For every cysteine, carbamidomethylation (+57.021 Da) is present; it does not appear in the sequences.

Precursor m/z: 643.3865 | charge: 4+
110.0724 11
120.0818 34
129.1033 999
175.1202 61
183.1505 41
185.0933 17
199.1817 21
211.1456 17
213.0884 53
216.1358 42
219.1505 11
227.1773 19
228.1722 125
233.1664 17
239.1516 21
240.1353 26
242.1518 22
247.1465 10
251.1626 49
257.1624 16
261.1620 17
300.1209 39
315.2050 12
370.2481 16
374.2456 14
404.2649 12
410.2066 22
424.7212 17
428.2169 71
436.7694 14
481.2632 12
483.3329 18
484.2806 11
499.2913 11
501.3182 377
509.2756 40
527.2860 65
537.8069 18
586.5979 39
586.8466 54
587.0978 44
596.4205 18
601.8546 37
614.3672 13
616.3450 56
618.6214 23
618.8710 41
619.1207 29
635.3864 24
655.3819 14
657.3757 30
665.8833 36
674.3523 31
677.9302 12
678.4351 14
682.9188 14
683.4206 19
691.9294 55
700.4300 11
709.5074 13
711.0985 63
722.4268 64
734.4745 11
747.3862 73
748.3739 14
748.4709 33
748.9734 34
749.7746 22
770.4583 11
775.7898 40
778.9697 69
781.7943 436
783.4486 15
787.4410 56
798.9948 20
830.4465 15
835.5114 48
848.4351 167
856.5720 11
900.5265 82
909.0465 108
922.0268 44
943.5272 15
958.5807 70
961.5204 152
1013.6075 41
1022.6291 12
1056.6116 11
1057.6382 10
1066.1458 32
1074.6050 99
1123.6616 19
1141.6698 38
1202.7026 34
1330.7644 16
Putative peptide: VKPDSKVFLLLQKLLTMDPTKR (very strong)
Precursor error: +5.4 ppm
Matched intensity: 66%
Bond coverage: 20 of 21
From protein: Cyclin-dependent kinase 19 (CDK19, Q9BWU1)
Location: 302-323
Taxon: Homo sapiens
Measured neutral mass: 2569.517 Da
Stretches of unproven order: T20-K21
Assigned peaks: y20+++ 781.79 | y4 501.32 | y7 848.44 | y8 961.52 | b2 228.17 | y15++ 909.05 | y9 1074.61 | y15-NH3++ 900.53 | y6 747.39 | int. KPDS 428.22 | y16++ 958.58 | y13++ 778.97 | b5 527.29 | y12++ 722.43 | y18+++ 711.10 | y1 175.12 | y5 616.35 | y20++++ isotope 586.85 | int. PD 213.09 | y4++ 251.16 | y14++ 835.51 | y20++++ 2nd isotope 587.10 | int. SK 216.14 | y21++++ isotope 618.87 | b5-H2O 509.28 | int. PDS 300.12 | y20++++ 586.60 | y10++ 601.85 | y11++ 665.88 | b13++ 748.97 | y10 1202.70 | imm F 120.08 | y18++ 1066.15 | int. PDSKVF 674.35 | y11-NH3++ 657.38 | y21++++ 2nd isotope 619.12 | y21++++ 618.62 | int. LQ 242.15 | int. LL-CO 199.18 | y19++ 1123.66 | int. LL 227.18 | int. LLQK 483.33 | y9++ 537.81 | int. FL-CO 233.17 | int. FL 261.16 | b2-NH3 211.15 | int. PD-CO 185.09 | y7++ 424.72 | int. LQK 370.25 | y11 1330.76 | int. QK 257.16 | b6 655.38 | int. FLL 374.25 | y8++ 481.26 | y3 404.26 | y17++ 1022.63 | int. SKV 315.21 | y13-NH3++ 770.46 | b9-NH3++ 499.29 | int. VF-CO 219.15 | y18-NH3++ 1057.64 | int. VF 247.15

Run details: In terms of species, the sample is from Homo sapiens. Protease for the digest: trypsin. Dissociation method: HCD.